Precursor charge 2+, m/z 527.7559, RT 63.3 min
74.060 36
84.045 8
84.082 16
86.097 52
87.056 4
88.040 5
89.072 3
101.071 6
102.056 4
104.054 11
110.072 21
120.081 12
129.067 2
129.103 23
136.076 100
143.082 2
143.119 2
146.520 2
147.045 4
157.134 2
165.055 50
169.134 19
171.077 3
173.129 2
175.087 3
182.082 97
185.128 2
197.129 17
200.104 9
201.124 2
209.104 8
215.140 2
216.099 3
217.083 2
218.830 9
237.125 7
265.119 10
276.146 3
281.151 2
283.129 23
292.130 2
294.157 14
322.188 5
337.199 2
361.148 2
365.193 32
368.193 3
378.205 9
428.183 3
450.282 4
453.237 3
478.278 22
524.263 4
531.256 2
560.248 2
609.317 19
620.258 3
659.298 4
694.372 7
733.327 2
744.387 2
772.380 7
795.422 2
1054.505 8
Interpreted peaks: {"y1 +Y": 182.082, "y2 +T": 283.129, "b3 +GVH": 294.157, "b4 +A": 365.193, "b5 +I": 478.278, "b6 +M": 609.317, "b7 +Y": 772.380, "y2-H2O": 265.119, "y3-H2O": 428.183, "b3-H2O": 276.146, "a2": 129.103, "a4": 337.199, "a5": 450.282, "a7": 744.387, "precursor": 1054.505, "int AI-CO": 157.134, "int AI": 185.128, "int HA": 209.104, "int HAI": 322.188, "immonium T": 74.060, "immonium L/I": 86.097, "immonium M": 104.054, "immonium H": 110.072, "immonium Y": 136.076}
Top candidate: GVHAIMYTY
How sure: 0.99
Chemical formula: C49H71N11O13S | Calculated monoisotopic mass: 1053.4954 Da | Intensity explained: 67% | Bonds covered: 6 of 8 | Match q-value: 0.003 | From protein: Very long chain fatty acid elongase 3 (ELOVL3, Q9HB03) | Location: 176-184 | Organism: Homo sapiens | Observed mass: 1053.497 Da | Residues whose order the peaks leave open: G1-H3

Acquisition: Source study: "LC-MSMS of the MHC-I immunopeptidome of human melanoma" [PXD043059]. Origin (species): Homo sapiens. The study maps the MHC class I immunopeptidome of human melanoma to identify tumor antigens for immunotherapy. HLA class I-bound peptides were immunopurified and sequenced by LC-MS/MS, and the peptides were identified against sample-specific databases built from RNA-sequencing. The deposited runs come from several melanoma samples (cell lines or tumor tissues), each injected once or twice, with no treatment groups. Sample conditions: extract: MHC class I immunoprecipitated peptides. These are peptides measured without any protease digest. Instrument = orbitrap.